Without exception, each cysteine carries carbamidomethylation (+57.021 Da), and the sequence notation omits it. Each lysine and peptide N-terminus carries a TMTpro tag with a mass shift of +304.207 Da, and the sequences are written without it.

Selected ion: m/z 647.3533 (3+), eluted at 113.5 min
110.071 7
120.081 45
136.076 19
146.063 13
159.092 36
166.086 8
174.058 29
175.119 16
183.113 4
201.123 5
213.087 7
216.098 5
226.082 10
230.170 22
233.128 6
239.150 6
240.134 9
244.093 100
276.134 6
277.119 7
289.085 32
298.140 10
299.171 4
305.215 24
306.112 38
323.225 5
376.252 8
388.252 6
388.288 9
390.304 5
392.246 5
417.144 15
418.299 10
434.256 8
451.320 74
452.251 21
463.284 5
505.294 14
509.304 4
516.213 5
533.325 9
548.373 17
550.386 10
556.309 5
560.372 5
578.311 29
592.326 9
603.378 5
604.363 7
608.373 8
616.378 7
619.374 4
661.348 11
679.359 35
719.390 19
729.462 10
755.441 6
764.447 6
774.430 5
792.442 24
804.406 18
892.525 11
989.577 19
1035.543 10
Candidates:
1. AESPDFPYLNTLLR (confident)
Calculated monoisotopic mass: 1939.0376 Da
Cleavages seen: 9 of 13
Order not fixed by the main ion series: P4-D5, N10-L13
Ion assignments:
120.081  immonium F
136.076  immonium Y
175.119  y1+
305.215  tag ion
376.252  b1+
505.294  b2+
592.326  b3+
616.378  y5+
729.462  y6+
804.406  b5+
892.525  y7+
989.577  y8+

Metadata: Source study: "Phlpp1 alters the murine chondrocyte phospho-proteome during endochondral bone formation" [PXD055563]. The biological material was derived from Mus musculus. Conditions of this sample: material: chondrocytes; extract: total protein (unenriched); fraction: 07. Proteins were subjected to digestion with trypsin. Analysis was carried out on Orbitrap Fusion Lumos.